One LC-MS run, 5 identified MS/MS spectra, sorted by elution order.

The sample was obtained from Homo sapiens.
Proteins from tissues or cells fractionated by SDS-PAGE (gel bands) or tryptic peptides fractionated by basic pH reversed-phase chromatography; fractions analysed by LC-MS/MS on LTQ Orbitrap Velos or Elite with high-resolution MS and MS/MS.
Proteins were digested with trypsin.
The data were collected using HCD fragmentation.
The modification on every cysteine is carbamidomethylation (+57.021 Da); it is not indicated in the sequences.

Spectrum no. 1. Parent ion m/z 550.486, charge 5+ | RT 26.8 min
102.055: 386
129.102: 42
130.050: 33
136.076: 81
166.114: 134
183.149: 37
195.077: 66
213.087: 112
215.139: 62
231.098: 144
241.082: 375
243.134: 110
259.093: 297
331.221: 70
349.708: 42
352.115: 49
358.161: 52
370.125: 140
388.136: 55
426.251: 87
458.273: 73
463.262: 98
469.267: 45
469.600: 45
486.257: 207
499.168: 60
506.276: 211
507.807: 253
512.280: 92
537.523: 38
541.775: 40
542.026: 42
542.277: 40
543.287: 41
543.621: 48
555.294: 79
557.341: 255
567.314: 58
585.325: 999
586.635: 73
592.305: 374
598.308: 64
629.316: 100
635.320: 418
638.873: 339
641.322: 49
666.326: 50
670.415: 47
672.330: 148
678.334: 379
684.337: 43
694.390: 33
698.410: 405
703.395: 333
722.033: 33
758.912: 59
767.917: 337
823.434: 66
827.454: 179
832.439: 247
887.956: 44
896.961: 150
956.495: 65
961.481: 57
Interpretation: KVEEVLEEEEEEYVVEKVLDRR, confident, 99%
Modified residues: none | Chemical formula: C119H194N30O44 | Cleavages seen: 13 of 21 | Protein: Chromobox protein homolog 1 (CBX1, P83916) | Location: 9-30 | Residues whose order the peaks leave open: K1-E4, E16-D20
Labelled peaks:
102.055: 386 E immonium
129.102: 42 none
130.050: 33 none
136.076: 81 Y immonium
166.114: 134 y2^2
183.149: 37 none
195.077: 66 none
213.087: 112 none
215.139: 62 internal LE-CO
231.098: 144 internal EE-CO
241.082: 375 internal EE-H2O
243.134: 110 internal LE
259.093: 297 internal EE
331.221: 70 y2
349.708: 42 b6^2
352.115: 49 none
358.161: 52 internal VEE
370.125: 140 internal EEE-H2O
388.136: 55 internal EEE
426.251: 87 y10^3
458.273: 73 y7^2
463.262: 98 none
469.267: 45 y11^3
469.600: 45 y11^3+i
486.257: 207 b4
499.168: 60 none
506.276: 211 none
507.807: 253 y8^2
512.280: 92 y12^3
537.523: 38 none
541.775: 40 none
542.026: 42 none
542.277: 40 none
543.287: 41 none
543.621: 48 none
555.294: 79 y13^3
557.341: 255 y9^2
567.314: 58 b5-H2O
585.325: 999 b5
586.635: 73 none
592.305: 374 none
598.308: 64 y14^3
629.316: 100 none
635.320: 418 none
638.873: 339 y10^2
641.322: 49 y15^3
666.326: 50 none
670.415: 47 a6
672.330: 148 none
678.334: 379 none
684.337: 43 y16^3
694.390: 33 y11-H2O^2
698.410: 405 b6
703.395: 333 y11^2
722.033: 33 y17^3
758.912: 59 y12-H2O^2
767.917: 337 y12^2
823.434: 66 y13-H2O^2
827.454: 179 b7
832.439: 247 y13^2
887.956: 44 y14-H2O^2
896.961: 150 y14^2
956.495: 65 b8
961.481: 57 y15^2

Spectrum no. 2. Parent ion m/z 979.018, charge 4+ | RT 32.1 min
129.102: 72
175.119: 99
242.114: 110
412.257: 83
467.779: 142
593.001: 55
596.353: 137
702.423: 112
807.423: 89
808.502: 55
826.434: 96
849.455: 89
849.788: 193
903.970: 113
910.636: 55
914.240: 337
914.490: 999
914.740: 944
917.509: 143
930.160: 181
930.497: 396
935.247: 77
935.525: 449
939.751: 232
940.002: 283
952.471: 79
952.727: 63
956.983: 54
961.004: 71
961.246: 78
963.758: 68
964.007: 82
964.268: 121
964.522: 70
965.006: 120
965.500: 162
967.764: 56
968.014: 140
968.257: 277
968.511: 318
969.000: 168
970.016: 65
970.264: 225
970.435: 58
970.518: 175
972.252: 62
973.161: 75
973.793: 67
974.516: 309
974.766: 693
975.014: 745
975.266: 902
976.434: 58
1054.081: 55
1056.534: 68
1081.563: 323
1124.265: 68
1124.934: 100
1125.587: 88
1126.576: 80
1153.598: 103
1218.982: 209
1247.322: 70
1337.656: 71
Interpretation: GTTPVSKPLEDIEARPDMQLESDLKLDRLETFLR, probable, 90%
Modified residues: none | Chemical formula: C170H282N46O57S | Cleavages seen: 11 of 33 | Protein: Supervillin (SVIL, O95425) | Location: 1242-1275 | Residues whose order the peaks leave open: G1-T3, P4-S6, P8-E10, I12-E13, A14-D17, M18-D23, L24-D27, R28-E30, T31-L33
Labelled peaks:
129.102: 72 none
175.119: 99 y1
242.114: 110 b3-H2O
412.257: 83 internal PVSK
467.779: 142 y7^2
593.001: 55 none
596.353: 137 none
702.423: 112 y11^2
807.423: 89 none
808.502: 55 none
826.434: 96 none
849.455: 89 y21^3
849.788: 193 y21^3+i
903.970: 113 b17^2
910.636: 55 none
914.240: 337 y31^4
914.490: 999 y31^4+i
914.740: 944 y31^4+2i
917.509: 143 y7-NH3
930.160: 181 y23^3
930.497: 396 y23^3+i
935.247: 77 none
935.525: 449 none
939.751: 232 none
940.002: 283 none
952.471: 79 none
952.727: 63 none
956.983: 54 none
961.004: 71 none
961.246: 78 none
963.758: 68 none
964.007: 82 none
964.268: 121 none
964.522: 70 none
965.006: 120 none
965.500: 162 none
967.764: 56 none
968.014: 140 none
968.257: 277 none
968.511: 318 y24^3
969.000: 168 none
970.016: 65 none
970.264: 225 none
970.435: 58 none
970.518: 175 none
972.252: 62 none
973.161: 75 none
973.793: 67 none
974.516: 309 precursor-H2O^4
974.766: 693 precursor-NH3^4
975.014: 745 precursor-NH3^4+i
975.266: 902 precursor-NH3^4+2i
976.434: 58 none
1054.081: 55 y17^2
1056.534: 68 none
1081.563: 323 y27^3
1124.265: 68 y28^3
1124.934: 100 none
1125.587: 88 b11
1126.576: 80 b30^3
1153.598: 103 none
1218.982: 209 none
1247.322: 70 none
1337.656: 71 none

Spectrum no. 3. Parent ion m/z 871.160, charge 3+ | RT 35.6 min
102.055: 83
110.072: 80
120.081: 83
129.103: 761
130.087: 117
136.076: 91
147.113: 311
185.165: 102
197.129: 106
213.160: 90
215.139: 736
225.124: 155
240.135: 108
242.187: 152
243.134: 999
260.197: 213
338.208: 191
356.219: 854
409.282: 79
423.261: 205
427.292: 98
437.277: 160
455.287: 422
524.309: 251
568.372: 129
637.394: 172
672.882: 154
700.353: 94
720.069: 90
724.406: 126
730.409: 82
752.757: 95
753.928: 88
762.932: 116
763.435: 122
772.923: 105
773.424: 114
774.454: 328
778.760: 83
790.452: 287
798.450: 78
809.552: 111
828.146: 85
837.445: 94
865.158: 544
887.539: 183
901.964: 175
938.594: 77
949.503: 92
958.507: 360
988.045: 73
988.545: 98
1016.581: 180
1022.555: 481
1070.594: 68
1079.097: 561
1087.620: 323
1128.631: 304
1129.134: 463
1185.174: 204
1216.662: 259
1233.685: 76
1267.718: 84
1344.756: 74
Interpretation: ELLVLKLEEAEKEAELHLTYLK, confident, 99%
Modified residues: none | Chemical formula: C120H199N27O37 | Cleavages seen: 20 of 21 | Protein: RING finger protein 214 (RNF214, Q8ND24) | Location: 361-382 | Residues whose order the peaks leave open: A10-E11
Labelled peaks:
102.055: 83 a1
110.072: 80 H immonium
120.081: 83 none
129.103: 761 y1-H2O
130.087: 117 y1-NH3
136.076: 91 Y immonium
147.113: 311 y1
185.165: 102 internal LV-CO
197.129: 106 none
213.160: 90 internal LV
215.139: 736 a2
225.124: 155 b2-H2O
240.135: 108 none
242.187: 152 y2-H2O
243.134: 999 b2
260.197: 213 y2
338.208: 191 b3-H2O
356.219: 854 b3
409.282: 79 none
423.261: 205 y3
427.292: 98 a4
437.277: 160 b4-H2O
455.287: 422 b4
524.309: 251 y4
568.372: 129 b5
637.394: 172 y5
672.882: 154 y11^2
700.353: 94 none
720.069: 90 none
724.406: 126 none
730.409: 82 none
752.757: 95 y19^3
753.928: 88 b13-H2O^2
762.932: 116 b13^2
763.435: 122 b13^2+i
772.923: 105 y13^2
773.424: 114 y13^2+i
774.454: 328 y6
778.760: 83 none
790.452: 287 y20^3
798.450: 78 b14^2
809.552: 111 b7
828.146: 85 y21^3
837.445: 94 y14^2
865.158: 544 precursor-H2O^3
887.539: 183 y7
901.964: 175 y15^2
938.594: 77 b8
949.503: 92 y16-H2O^2
958.507: 360 y16^2
988.045: 73 b17^2
988.545: 98 b17^2+i
1016.581: 180 y8
1022.555: 481 y17^2
1070.594: 68 y9-NH3
1079.097: 561 y18^2
1087.620: 323 y9
1128.631: 304 y19^2
1129.134: 463 y19^2+i
1185.174: 204 y20^2
1216.662: 259 y10
1233.685: 76 none
1267.718: 84 b11
1344.756: 74 y11

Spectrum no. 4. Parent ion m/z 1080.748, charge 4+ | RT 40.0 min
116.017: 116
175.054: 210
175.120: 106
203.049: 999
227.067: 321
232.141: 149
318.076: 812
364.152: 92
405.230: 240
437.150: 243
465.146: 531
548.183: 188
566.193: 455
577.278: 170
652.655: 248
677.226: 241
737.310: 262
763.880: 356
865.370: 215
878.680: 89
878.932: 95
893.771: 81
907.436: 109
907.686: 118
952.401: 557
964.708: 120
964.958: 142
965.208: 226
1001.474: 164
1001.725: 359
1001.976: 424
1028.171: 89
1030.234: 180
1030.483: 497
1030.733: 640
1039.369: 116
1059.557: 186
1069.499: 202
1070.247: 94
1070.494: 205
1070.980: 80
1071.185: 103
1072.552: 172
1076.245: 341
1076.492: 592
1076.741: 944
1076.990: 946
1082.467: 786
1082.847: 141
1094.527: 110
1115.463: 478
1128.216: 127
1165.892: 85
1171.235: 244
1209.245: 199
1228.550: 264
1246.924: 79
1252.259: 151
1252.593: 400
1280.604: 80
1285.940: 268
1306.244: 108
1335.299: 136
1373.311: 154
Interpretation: (+42.01)-CDFTEDQTAEFKEAFQLFDRTGDGKILYSQCGDVMR, probable, 90%
Modified residues: acetylation on the N-terminus | Chemical formula: C186H279N49O64S3 | Cleavages seen: 17 of 35 | Protein: Myosin light polypeptide 6 (MYL6, P60660) | Location: 2-37 | Residues whose order the peaks leave open: D6-Q7, A9-D19, R20-D23, G24-I26, G32-D33, V34-M35
Labelled peaks:
116.017: 116 none
175.054: 210 a1
175.120: 106 y1
203.049: 999 b1
227.067: 321 none
232.141: 149 none
318.076: 812 b2
364.152: 92 internal DFT
405.230: 240 y3
437.150: 243 a3
465.146: 531 b3
548.183: 188 b4-H2O
566.193: 455 b4
577.278: 170 y5
652.655: 248 y17^3
677.226: 241 b5-H2O
737.310: 262 y6
763.880: 356 y13^2
865.370: 215 y7
878.680: 89 none
878.932: 95 none
893.771: 81 none
907.436: 109 none
907.686: 118 none
952.401: 557 y8
964.708: 120 y33^4
964.958: 142 y33^4+i
965.208: 226 y33^4+2i
1001.474: 164 y34^4
1001.725: 359 y34^4+i
1001.976: 424 y34^4+2i
1028.171: 89 none
1030.234: 180 y35^4
1030.483: 497 y35^4+i
1030.733: 640 y35^4+2i
1039.369: 116 b8
1059.557: 186 none
1069.499: 202 none
1070.247: 94 none
1070.494: 205 none
1070.980: 80 none
1071.185: 103 none
1072.552: 172 none
1076.245: 341 precursor-H2O^4
1076.492: 592 precursor-NH3^4
1076.741: 944 precursor-NH3^4+i
1076.990: 946 precursor-NH3^4+2i
1082.467: 786 none
1082.847: 141 none
1094.527: 110 y28^3
1115.463: 478 y9
1128.216: 127 y29^3
1165.892: 85 none
1171.235: 244 none
1209.245: 199 y31^3
1228.550: 264 y10
1246.924: 79 none
1252.259: 151 y32^3
1252.593: 400 y32^3+i
1280.604: 80 none
1285.940: 268 y33^3
1306.244: 108 none
1335.299: 136 none
1373.311: 154 y35^3

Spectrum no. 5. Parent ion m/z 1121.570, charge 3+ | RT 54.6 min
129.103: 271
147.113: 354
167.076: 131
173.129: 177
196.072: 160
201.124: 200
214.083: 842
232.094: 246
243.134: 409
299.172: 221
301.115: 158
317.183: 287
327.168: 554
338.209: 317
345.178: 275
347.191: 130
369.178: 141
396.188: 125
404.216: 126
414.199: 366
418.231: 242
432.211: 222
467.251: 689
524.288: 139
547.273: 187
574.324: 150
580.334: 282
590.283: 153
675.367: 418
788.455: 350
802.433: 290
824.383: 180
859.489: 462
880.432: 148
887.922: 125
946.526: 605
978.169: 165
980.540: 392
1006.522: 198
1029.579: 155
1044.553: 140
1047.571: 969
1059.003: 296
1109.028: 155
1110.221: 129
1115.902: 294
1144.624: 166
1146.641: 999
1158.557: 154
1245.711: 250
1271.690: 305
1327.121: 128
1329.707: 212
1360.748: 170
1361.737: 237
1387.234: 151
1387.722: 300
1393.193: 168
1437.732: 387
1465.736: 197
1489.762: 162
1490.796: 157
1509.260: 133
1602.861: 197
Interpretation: GSSLSGTDDGAQEVVKDILEDVVTSAIKEAAEK selected as M+1, probable, 90%
Modified residues: none | Chemical formula: C141H237N37O57 | Cleavages seen: 20 of 32 | Protein: Brefeldin A-inhibited guanine nucleotide-exchange protein 2 (ARFGEF2, Q9Y6D5) | Location: 275-307 | Residues whose order the peaks leave open: G1-S3, G6-T7, G10-V14, V15-I18, A31-E32
Labelled peaks:
129.103: 271 y1-H2O
147.113: 354 y1
167.076: 131 none
173.129: 177 internal SL-CO
196.072: 160 none
201.124: 200 internal SL
214.083: 842 b3-H2O
232.094: 246 b3
243.134: 409 internal LE
299.172: 221 none
301.115: 158 none
317.183: 287 a4
327.168: 554 b4-H2O
338.209: 317 none
345.178: 275 b4
347.191: 130 y3
369.178: 141 none
396.188: 125 none
404.216: 126 a5
414.199: 366 b5-H2O
418.231: 242 y4
432.211: 222 b5
467.251: 689 none
524.288: 139 y10^2
547.273: 187 y5
574.324: 150 none
580.334: 282 none
590.283: 153 b7
675.367: 418 y6
788.455: 350 y7
802.433: 290 none
824.383: 180 none
859.489: 462 y8
880.432: 148 b18^2
887.922: 125 none
946.526: 605 y9
978.169: 165 none
980.540: 392 none
1006.522: 198 none
1029.579: 155 y19^2
1044.553: 140 none
1047.571: 969 y10
1059.003: 296 b21^2
1109.028: 155 none
1110.221: 129 none
1115.902: 294 none
1144.624: 166 none
1146.641: 999 y11
1158.557: 154 none
1245.711: 250 y12
1271.690: 305 y24^2
1327.121: 128 none
1329.707: 212 none
1360.748: 170 y13
1361.737: 237 none
1387.234: 151 none
1387.722: 300 none
1393.193: 168 none
1437.732: 387 none
1465.736: 197 y28^2
1489.762: 162 y14
1490.796: 157 none
1509.260: 133 y29^2
1602.861: 197 y15